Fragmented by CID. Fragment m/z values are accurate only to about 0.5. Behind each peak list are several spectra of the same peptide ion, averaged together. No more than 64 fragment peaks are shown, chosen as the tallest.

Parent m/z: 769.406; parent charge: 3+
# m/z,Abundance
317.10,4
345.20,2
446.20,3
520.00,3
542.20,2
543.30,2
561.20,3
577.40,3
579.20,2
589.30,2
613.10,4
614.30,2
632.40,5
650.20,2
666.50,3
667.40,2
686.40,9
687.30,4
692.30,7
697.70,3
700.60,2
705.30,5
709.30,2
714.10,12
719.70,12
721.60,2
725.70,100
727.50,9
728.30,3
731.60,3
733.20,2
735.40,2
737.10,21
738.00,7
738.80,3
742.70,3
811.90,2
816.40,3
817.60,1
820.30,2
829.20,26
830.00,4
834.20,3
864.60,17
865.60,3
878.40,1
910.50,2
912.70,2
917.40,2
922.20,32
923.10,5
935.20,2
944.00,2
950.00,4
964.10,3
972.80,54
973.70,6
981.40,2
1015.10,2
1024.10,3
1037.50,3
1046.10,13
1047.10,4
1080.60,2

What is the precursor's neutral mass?
The neutral mass is 2305.196 Da, from (m/z − 1.00728) × 3.

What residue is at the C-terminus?
The residue is lysine (K).

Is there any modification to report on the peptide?
None to report.

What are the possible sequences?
{"GGTFTDAIATFADESRPPIVIK": 0.99}

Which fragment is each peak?
725.70 -> y20-H2O+++, 972.80 -> y18++, 922.20 -> y17++, 829.20 -> y15++, 737.10 -> y13++, 864.60 -> y16++, 1046.10 -> y19++, 686.40 -> y12++, 613.10 -> y11++, 446.20 -> b5-H2O, 816.40 -> b9-H2O, 666.50 -> y6, 561.20 -> b6-H2O, 1024.10 -> b20++, 345.20 -> b4-H2O, 1080.60 -> b21++, 817.60 -> b9-H2O isotope

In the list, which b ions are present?
b20 and b21.

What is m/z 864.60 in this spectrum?
The m/z 864.60 peak is y16++, meaning the last 16 residues (AIATFADESRPPIVIK), charge 2+.